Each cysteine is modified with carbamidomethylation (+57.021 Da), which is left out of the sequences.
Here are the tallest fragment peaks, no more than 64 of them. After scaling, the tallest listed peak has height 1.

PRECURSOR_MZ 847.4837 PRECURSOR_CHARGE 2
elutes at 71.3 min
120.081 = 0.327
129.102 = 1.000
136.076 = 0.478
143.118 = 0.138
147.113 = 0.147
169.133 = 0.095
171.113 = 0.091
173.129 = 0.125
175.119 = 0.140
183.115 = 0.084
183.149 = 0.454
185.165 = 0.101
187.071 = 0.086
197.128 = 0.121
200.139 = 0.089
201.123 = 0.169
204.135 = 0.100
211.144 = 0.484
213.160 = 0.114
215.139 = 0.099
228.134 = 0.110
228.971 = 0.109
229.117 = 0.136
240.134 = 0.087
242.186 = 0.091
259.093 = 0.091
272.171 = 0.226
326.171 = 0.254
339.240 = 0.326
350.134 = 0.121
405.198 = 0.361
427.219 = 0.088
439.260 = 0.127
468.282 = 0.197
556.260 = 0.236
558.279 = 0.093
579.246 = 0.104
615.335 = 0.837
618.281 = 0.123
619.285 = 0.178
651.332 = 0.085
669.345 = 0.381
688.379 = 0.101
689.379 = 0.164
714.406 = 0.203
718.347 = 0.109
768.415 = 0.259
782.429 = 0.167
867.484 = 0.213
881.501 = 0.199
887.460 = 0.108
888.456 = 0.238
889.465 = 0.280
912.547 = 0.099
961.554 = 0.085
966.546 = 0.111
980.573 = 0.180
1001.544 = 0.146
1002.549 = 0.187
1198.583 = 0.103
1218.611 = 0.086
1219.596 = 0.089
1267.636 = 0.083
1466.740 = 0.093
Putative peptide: LPLDTEIVVVPLKEE, almost certain, 99%
Molecular formula: C78H132N16O25
Mass error: -1.2 ppm
Observed mass: 1692.953 Da
Stretches of unproven order: L1-P2, L3-D4, T5-E6, P11-L12, K13-E15
Assigned peaks: {"405.198": "y3", "615.335": "y5", "714.406": "y6", "912.547": "y8", "211.144": "b2", "439.260": "b4", "669.345": "b6", "782.429": "b7", "881.501": "b8", "980.573": "b9", "259.093": "y2-H2O", "651.332": "b6-H2O", "183.149": "a2", "326.171": "int(PLD)", "339.240": "int(PLK)", "427.219": "int(PLDT)", "468.282": "int(PLKE)", "556.260": "int(PLDTE)"}

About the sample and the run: Recorded for this sample: organism: Metallosphaera javensis; material: whole cells; treatment: none (host monoculture). Protease: trypsin. Spectra from Orbitrap Exploris 480, fragmentation method HCD.